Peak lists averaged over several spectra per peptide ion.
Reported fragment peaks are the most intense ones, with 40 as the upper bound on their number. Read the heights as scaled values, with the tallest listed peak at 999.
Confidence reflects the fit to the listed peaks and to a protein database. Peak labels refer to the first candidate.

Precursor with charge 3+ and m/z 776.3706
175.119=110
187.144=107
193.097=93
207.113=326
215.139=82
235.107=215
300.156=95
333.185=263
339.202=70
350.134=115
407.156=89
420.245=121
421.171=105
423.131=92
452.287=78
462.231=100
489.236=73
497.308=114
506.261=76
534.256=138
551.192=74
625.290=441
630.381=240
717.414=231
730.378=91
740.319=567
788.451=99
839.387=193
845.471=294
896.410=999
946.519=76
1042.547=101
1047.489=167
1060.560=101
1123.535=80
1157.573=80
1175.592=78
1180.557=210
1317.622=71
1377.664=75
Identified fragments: y1 +R (175.12); y3 +GT (333.19); y4 +E (462.23); y5 +Y (625.29); y6 +D (740.32); y7 +V (839.39); y8 +G (896.41); y11 +GGL (1123.54); y12 +G (1180.56); int. YEG (350.13); int. C[Carbamidomethyl]FD (423.13); int. QC[Carbamidomethyl]FD (551.19)
Peptide call: LGVN[Deamidated]IQC[Carbamidomethyl]FDVGGGLGVDYEGTR
Conf.: 0.85
Next best: none of these 0.15
Modifications: deamidation on N4 and carbamidomethylation on C7
Molecular formula: C100H155N27O35S
Monoisotopic mass: 2326.0900 Da
Intensity explained: 48%
Backbone bonds with an ion: 9 of 21
Stretches of unproven order: L1-V10, G12-L14, G20-T21

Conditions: Sample from Escherichia coli. The fragments were produced by HCD.